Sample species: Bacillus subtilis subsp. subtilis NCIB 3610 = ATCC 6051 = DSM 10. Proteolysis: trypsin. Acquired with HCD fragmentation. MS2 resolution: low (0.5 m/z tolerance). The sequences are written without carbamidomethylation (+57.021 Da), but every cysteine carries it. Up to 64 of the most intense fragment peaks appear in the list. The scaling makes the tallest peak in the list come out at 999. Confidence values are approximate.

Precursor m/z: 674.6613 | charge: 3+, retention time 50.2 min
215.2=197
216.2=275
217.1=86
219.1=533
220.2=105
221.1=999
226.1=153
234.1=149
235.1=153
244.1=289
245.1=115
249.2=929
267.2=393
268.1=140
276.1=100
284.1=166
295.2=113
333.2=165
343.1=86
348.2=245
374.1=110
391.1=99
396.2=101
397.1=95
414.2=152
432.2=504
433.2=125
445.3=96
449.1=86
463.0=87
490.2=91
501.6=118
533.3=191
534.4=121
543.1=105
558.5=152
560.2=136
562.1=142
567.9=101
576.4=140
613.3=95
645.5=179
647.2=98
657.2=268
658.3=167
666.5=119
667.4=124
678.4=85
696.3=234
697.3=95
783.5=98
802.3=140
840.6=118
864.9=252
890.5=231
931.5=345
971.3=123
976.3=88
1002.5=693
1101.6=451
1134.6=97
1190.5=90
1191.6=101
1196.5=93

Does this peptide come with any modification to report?
Negative.

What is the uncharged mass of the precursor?
It comes to 2020.962 Da, via (m/z − 1.00728) × 3.

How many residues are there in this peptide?
It contains 17 residues.

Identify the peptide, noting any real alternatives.
#1 YMTFFHDGLTIYTPTSK (confident, 99%)

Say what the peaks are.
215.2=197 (?)
216.2=275 (?)
217.1=86 (?)
219.1=533 (?)
220.2=105 (?)
221.1=999 (?)
226.1=153 (?)
234.1=149 (y2)
235.1=153 (?)
244.1=289 (?)
245.1=115 (?)
249.2=929 (?)
267.2=393 (a2)
268.1=140 (?)
276.1=100 (?)
284.1=166 (?)
295.2=113 (b2)
333.2=165 (?)
343.1=86 (?)
348.2=245 (?)
374.1=110 (?)
391.1=99 (?)
396.2=101 (b3)
397.1=95 (?)
414.2=152 (b6^2 or y4-18)
432.2=504 (y4)
433.2=125 (y4 M+1)
445.3=96 (?)
449.1=86 (?)
463.0=87 (?)
490.2=91 (?)
501.6=118 (?)
533.3=191 (y5)
534.4=121 (?)
543.1=105 (b4 or y14^3)
558.5=152 (?)
560.2=136 (?)
562.1=142 (?)
567.9=101 (?)
576.4=140 (?)
613.3=95 (?)
645.5=179 (?)
647.2=98 (?)
657.2=268 (?)
658.3=167 (?)
666.5=119 (?)
667.4=124 (?)
678.4=85 (y6-18)
696.3=234 (y6)
697.3=95 (y6 M+1)
783.5=98 (?)
802.3=140 (?)
840.6=118 (?)
864.9=252 (y15^2)
890.5=231 (?)
931.5=345 (?)
971.3=123 (?)
976.3=88 (?)
1002.5=693 (?)
1101.6=451 (?)
1134.6=97 (?)
1190.5=90 (?)
1191.6=101 (?)
1196.5=93 (?)

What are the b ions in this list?
b2 and b3.

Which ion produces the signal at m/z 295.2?
The signal at m/z 295.2 is annotated b2: the first 2 residues (YM), charge 1+.